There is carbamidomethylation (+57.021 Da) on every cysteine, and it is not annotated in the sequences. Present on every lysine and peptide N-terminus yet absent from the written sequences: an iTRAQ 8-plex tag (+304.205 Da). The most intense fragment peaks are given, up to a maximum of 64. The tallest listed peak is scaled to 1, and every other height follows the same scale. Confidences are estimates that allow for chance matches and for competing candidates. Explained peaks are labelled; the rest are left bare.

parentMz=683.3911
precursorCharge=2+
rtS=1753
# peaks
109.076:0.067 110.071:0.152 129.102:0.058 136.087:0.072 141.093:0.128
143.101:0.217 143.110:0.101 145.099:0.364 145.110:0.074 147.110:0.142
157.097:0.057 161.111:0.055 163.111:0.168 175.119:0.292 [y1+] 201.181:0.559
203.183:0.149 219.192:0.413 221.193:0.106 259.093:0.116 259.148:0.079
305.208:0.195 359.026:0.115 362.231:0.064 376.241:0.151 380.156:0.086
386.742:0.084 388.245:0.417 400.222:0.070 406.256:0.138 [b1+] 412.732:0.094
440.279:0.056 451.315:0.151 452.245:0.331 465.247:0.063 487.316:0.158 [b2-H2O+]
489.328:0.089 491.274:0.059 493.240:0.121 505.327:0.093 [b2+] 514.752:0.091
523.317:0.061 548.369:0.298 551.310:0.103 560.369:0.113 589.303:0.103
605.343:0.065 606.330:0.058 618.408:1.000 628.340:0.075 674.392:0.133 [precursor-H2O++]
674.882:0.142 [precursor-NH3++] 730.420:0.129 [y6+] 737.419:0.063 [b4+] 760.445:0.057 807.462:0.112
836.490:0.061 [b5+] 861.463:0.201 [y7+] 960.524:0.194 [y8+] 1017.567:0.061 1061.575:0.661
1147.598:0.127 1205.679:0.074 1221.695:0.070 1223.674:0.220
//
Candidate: TVMTVQQVR [very high, 99%]
Molecular formula: C51[13C]7H104N17[15N]O17S | Calculated monoisotopic mass: 1364.7753 Da | Error: -5.6 ppm | Bond coverage: 6 of 8 | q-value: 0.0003 | Protein's organism: Penaeus vannamei | Neutral mass: 1364.768 Da | Order not shown by the fragments: Q6-V8

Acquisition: The sample is from Penaeus vannamei. Sample conditions: material: hepatopancreas; treatment: white spot syndrome virus infection; time: 12 h post infection. The peptides come from proteins digested with trypsin. Measurements were performed with Q Exactive HF as the instrument.